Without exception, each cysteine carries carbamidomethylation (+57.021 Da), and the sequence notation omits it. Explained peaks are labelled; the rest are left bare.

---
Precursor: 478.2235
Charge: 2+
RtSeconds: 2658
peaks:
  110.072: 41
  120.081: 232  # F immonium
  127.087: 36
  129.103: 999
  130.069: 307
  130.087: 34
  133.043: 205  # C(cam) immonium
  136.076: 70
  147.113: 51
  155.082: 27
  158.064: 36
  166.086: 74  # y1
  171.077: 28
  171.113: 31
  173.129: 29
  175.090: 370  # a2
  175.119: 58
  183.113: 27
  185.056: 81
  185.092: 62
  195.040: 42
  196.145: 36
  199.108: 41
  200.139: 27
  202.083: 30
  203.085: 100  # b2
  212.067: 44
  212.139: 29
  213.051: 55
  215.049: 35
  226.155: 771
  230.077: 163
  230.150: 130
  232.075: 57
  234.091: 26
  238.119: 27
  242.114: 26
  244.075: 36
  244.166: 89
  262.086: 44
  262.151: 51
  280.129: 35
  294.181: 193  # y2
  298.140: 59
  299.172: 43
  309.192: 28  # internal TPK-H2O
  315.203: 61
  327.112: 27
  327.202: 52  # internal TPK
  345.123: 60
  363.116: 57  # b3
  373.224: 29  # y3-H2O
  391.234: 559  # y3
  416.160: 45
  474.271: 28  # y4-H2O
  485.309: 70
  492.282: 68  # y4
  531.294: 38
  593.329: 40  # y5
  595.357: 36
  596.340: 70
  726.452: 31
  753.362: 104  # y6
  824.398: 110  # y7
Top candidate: MACTTPKF
Estimated confidence: 0.99
Mods: only the fixed ones
Theoretical neutral mass: 954.4303 Da
Precursor error: +2.2 ppm
Share of listed intensity explained: 35%
Backbone bonds with an ion: 7 of 7
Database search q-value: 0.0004
Observed mass: 954.432 Da
Residues the ladder does not order: none

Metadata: The sample material stems from Mus musculus. Sample details: strain: C57BL/6J; material: isolated lung alveolar type 2 cells; genotype: wild type (WT/CreERT). Enzymatic digestion was performed using trypsin. Setup: Q Exactive HF, HCD.